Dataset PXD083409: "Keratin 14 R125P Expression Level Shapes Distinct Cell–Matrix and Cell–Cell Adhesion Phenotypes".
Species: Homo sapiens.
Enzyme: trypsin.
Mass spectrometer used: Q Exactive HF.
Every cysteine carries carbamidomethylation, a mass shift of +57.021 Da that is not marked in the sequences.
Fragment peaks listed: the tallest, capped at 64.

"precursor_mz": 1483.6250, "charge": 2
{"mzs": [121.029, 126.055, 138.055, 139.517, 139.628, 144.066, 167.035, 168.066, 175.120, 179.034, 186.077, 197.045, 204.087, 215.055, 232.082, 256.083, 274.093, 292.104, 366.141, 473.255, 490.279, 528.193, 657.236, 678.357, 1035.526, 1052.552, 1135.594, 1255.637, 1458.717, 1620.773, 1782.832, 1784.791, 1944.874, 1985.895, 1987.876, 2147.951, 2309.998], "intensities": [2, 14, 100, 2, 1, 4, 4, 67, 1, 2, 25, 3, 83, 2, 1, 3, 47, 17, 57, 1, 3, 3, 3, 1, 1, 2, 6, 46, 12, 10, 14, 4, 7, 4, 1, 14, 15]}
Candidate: FN(HexNAc4Hex5NeuAc1)ISTPAFR
Est. probability: 90%
Precursor error: +4.5 ppm; Protein: Laminin subunit alpha-3 (LAMA3, Q16787); Measured neutral mass: 2965.235 Da; Residues whose order the peaks leave open: F1-I3, S4-T5, P6-F8
Fragment matches:
y1	175.120
y4	490.279
y6	678.357
y4-NH3	473.255
oxonium HexNAc fragment	138.055
oxonium HexNAc fragment	144.066
oxonium HexNAc-2H2O	168.066
oxonium HexNAc-H2O	186.077
oxonium HexNAc	204.087
oxonium NeuAc-H2O	274.093
oxonium NeuAc	292.104
oxonium HexHexNAc	366.141
oxonium Hex2HexNAc	528.193
oxonium HexHexNAcNeuAc	657.236
Y0	1052.552
Y1	1255.637
Y2	1458.717
Y3	1620.773
Y4	1782.832
Y5	1944.874